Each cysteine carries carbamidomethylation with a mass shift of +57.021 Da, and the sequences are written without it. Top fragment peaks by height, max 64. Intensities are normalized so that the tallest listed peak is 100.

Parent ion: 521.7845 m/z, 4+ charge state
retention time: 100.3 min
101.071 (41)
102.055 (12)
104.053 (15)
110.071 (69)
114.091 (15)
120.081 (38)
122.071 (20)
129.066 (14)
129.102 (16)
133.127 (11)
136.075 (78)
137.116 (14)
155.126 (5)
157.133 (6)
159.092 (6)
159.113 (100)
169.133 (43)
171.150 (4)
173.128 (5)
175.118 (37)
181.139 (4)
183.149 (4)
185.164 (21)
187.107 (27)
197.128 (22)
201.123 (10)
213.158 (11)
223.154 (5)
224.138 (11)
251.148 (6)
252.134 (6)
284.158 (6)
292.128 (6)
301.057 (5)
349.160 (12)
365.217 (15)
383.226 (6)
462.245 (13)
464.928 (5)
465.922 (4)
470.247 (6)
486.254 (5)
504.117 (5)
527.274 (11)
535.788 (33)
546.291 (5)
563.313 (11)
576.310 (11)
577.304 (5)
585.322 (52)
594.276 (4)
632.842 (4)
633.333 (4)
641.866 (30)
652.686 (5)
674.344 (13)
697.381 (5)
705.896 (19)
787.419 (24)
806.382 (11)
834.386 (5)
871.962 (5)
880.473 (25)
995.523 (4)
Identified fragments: 136.08 is imm. Y; 585.32 is y(9)^2; 101.07 is a(2); 175.12 is y(1); 535.79 is y(8)^2; 641.87 is y(10)^2; 880.47 is y(14)^2; 787.42 is y(12)^2; 705.90 is y(11)^2; 129.07 is b(2); 674.34 is b(7); 102.06 is imm. E; 576.31 is y(9)-H2O^2; 527.27 is y(8)-NH3^2; 284.16 is internal PVS; 383.23 is internal PVSV; 546.29 is internal PVSVY; 697.38 is y(11)-NH3^2; 486.25 is y(7)^2; 871.96 is y(14)-NH3^2; 652.69 is y(16)^3
Assignment: GAPVSVYQIVVEEERPRR (secure)
Monoisotopic mass: 2083.1174 Da
Mass error: -4.1 ppm
Share of listed intensity explained: 42%
Source protein: Receptor-type tyrosine-protein phosphatase mu (PTPRM, P28827)
Location: 615-632
Precursor neutral mass: 2083.109 Da
Residues whose order the peaks leave open: G1-A2, P3-V4, S5-V6, E12-R17

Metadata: Origin (species): Homo sapiens. The sample: material: cultured cells; method: SILAC triplex (light, medium, heavy), Q Exactive HCD DDA; mixed cell types: embryonic stem cells, embryonic stem cell-derived MSC, bone marrow-derived MSC; extract: cytosolic protein fraction; fraction: 7. Proteolytic enzyme: trypsin. MS/MS fragmentation: HCD.